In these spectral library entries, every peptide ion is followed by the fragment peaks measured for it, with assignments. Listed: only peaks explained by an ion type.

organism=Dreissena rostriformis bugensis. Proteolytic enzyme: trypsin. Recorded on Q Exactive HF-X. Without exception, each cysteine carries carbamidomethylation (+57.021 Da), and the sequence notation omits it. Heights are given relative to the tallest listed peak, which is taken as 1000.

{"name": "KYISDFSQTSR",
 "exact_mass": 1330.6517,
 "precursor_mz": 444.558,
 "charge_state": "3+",
 "mz": [101.071,120.081,136.076,175.119,262.151,363.199,491.257,561.265,578.289,607.309,754.382],
 "abundance": [126,1000,161,288,165,542,348,115,371,377,131],
 "annotation": ["immonium Q","immonium F","immonium Y","y1","y2","y3","y4","y5-NH3","y5","b5","b6"]}
P(correct): 0.99